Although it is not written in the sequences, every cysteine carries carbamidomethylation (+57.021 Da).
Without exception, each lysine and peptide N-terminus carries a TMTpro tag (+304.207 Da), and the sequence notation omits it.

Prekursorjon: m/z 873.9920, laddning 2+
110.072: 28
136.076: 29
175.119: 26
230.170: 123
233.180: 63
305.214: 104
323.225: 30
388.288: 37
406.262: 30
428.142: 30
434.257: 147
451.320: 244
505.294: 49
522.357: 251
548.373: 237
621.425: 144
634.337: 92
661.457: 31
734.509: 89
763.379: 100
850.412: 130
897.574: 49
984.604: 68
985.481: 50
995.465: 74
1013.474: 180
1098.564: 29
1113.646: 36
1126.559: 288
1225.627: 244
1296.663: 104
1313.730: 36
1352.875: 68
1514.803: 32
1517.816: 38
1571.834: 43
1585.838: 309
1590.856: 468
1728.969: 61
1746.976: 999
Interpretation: EAEESYLVAK [confident]
Modified residues: only the fixed ones
Elemental formula: C66[13C]14H129N13[15N]4O25
Cleavages seen: 9 of 9
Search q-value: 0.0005
Protein: Protein O-mannosyl-transferase TMTC3 (TMTC3, A0A9F5MT18)
Measured neutral mass: 1745.969 Da
Stretches of unproven order: none
Fragment matches: 1746.976 = precursor+ | 1126.559 = b7+ | 522.357 = y2+ | 451.320 = y1+ | 1225.627 = b8+ | 1013.474 = b6+ | 434.257 = b1+ | 621.425 = y3+ | 850.412 = b5+ | 1296.663 = b9+ | 305.214 = intact tag | 763.379 = b4+ | 634.337 = b3+ | 734.509 = y4+ | 995.465 = b6-H2O+ | 984.604 = y6+ | 985.481 = a6+ | 505.294 = b2+ | 897.574 = y5+ | 1313.730 = y9+ | 1113.646 = y7+ | 406.262 = a1+ | 1098.564 = a7+ | 136.076 = immonium Y

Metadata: Origin (species): Python bivittatus. Experimental condition: material: heart ventricle tissue; mixed: pooled feeding timepoints (TMT multiplex). Enzyme: trypsin. MS used: Q Exactive HF-X. Processing: isotope clusters collapsed and converted to charge 1; other peaks left as measured.